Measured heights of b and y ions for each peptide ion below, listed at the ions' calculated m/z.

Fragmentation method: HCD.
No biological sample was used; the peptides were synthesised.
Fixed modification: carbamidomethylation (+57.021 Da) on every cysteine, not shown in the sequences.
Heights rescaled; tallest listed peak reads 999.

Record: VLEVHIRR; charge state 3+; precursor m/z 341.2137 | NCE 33
175.119 977 y1
213.160 55 b2
291.185 340 y4++
331.220 55 y2
340.719 593 y5++
405.241 812 y6++
444.304 110 y3
461.783 999 y7++
581.363 132 y4
680.431 55 y5

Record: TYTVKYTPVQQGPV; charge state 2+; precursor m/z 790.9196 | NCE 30
118.086 20 y1
215.139 999 y2
265.118 160 b2
272.160 460 y3
366.166 110 b3
400.219 130 y4
465.234 80 b4
528.278 90 y5
593.329 70 b5
683.854 40 b12++
724.399 320 y7
756.393 120 b6
825.446 50 y8
857.440 300 b7
1053.562 110 b9
1116.605 50 y10
1181.620 70 b10
1309.679 60 b11
1316.721 40 y12
1366.700 80 b12

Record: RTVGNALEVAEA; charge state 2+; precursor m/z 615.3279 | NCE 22
219.098 220 y2
290.135 240 y3
356.709 50 b7++
357.224 20 b3
389.203 110 y4
421.230 290 b8++
470.764 929 b9++
506.283 999 b10++
518.246 50 y5
528.289 20 b5
570.804 460 b11++
599.326 60 b6
712.410 150 b7
841.453 599 b8
940.521 569 b9
1011.558 500 b10

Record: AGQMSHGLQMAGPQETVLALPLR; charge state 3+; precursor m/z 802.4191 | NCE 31
129.066 20 b2
175.119 110 y1
257.124 50 b3
385.256 400 y3
388.165 20 b4
391.684 10 b8++
455.714 80 b9++
498.340 300 y4
521.234 40 b10++
556.752 20 b11++
569.377 559 y5
585.263 40 b12++
612.256 80 b6
618.869 100 y11++
669.277 80 b7
682.461 999 y6
697.819 40 b14++
762.340 60 b15++
781.529 370 y7
782.361 180 b8
812.864 30 b16++
882.577 460 y8
910.420 360 b9
1011.620 360 y9
1041.460 270 b10
1112.498 440 b11
1139.678 90 y10
1169.519 430 b12
1236.731 110 y11
1293.753 130 y12
1364.790 40 y13
1394.630 20 b14
1523.673 10 b15

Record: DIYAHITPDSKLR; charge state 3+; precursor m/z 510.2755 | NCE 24
175.119 20 y1
229.118 140 b2
252.169 300 y4++
288.203 20 y2
358.208 140 y6++
392.182 40 b3
407.708 20 b7++
408.732 30 y7++
463.219 10 b4
465.274 20 y8++
503.330 50 y4
533.804 230 y9++
569.322 210 y10++
600.278 30 b5
618.357 20 y5
650.854 999 y11++
713.362 50 b6
715.410 150 y6
814.409 60 b7
816.457 60 y7
929.541 40 y8
1026.489 90 b9

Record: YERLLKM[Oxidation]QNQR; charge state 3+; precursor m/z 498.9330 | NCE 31
175.119 333 y1
293.113 83 b2
303.178 166 y2
346.661 333 y5++
402.242 166 b6++
410.708 166 y6++
417.220 666 y3
449.214 166 b3
467.250 166 y7++
475.760 166 b7++
545.279 999 y4
562.298 250 b4
601.843 166 y9++
666.364 250 y10++
675.382 916 b5
692.314 416 y5
803.477 833 b6

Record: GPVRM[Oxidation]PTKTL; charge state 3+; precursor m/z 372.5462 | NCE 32
132.102 500 y1
155.081 679 b2
205.629 320 b4++
233.150 999 y2
254.150 40 b3
279.147 70 b5++
280.176 40 y5++
361.245 220 y3
410.251 649 b4
431.744 120 y7++
462.292 70 y4
481.279 260 y8++
492.768 30 b9++
529.805 40 y9++
557.286 140 b5
559.345 190 y5

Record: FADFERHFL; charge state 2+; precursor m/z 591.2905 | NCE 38
132.102 70 y1
219.113 370 b2
279.170 200 y2
334.140 320 b3
416.229 210 y3
424.724 100 y6++
452.209 80 b7++
482.238 70 y7++
517.756 70 y8++
572.330 310 y4
701.373 300 y5
766.352 450 b6
848.441 819 y6
903.411 310 b7
963.468 999 y7
1034.505 649 y8

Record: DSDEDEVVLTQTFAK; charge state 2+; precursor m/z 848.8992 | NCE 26
147.113 160 y1
203.066 100 b2
218.150 100 y2
318.093 100 b3
447.136 150 b4
466.266 110 y4
562.163 100 b5
594.325 160 y5
691.205 290 b6
695.372 519 y6
790.274 260 b7
808.456 829 y7
889.342 250 b8
907.525 999 y8
1006.593 350 y9
1135.636 180 y10
1250.663 170 y11
1379.705 90 y12

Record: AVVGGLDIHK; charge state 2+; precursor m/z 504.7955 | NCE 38
147.113 130 y1
171.113 909 b2
270.181 50 b3
284.172 919 y2
327.203 20 b4
341.698 30 y6++
370.208 100 y7++
397.256 250 y3
419.743 50 y8++
512.283 160 y4
625.367 40 y5
682.388 210 y6
739.410 999 y7
838.478 539 y8

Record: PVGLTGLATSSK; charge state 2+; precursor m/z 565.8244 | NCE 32
147.113 120 y1
197.128 440 b2
234.145 80 y2
254.150 300 b3
321.177 70 y3
367.234 120 b4
422.225 110 y4
468.282 40 b5
493.262 90 y5
517.298 20 y11++
606.346 30 y6
663.367 190 y7
764.415 370 y8
877.499 70 y9
934.520 999 y10
1033.589 220 y11

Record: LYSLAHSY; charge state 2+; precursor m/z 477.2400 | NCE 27
182.081 30 y1
269.113 40 y2
277.155 280 b2
364.187 60 b3
406.172 250 y3
420.698 30 y7++
477.209 160 y4
590.293 90 y5
677.325 999 y6
840.389 240 y7